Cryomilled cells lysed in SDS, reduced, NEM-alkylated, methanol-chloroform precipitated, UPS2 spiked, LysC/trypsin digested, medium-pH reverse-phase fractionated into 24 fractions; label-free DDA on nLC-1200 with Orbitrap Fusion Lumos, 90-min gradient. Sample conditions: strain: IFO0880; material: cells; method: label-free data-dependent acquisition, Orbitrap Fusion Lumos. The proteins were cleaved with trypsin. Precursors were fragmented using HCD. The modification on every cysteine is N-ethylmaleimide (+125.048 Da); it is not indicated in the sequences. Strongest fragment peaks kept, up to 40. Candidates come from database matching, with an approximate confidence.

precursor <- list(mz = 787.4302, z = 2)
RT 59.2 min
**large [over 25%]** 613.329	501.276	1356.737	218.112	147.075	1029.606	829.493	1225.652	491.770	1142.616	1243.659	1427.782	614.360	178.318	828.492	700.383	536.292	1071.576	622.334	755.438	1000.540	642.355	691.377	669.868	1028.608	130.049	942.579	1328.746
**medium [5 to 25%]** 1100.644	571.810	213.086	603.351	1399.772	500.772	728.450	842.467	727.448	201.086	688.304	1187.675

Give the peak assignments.
613.329 [b13-18^2], 1356.737 [b14], 218.112 [y2], 147.075 [y1], 1225.652 [b13-18], 491.770 [b10-18^2], 1142.616 [b12], 1243.659 [b13], 1427.782 [b15], 614.360 [a6], 536.292 [b11^2], 1071.576 [b11], 622.334 [b13^2], 755.438 [b7], 1000.540 [b10], 642.355 [b6], 669.868 [b14-18^2], 130.049 [y1-17], 1328.746 [a14], 571.810 [b12^2], 500.772 [b10^2], 842.467 [b8], 727.448 [a7], 201.086 [y2-17]

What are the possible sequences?
ERGTVVLSSAAATLAQ - 0.98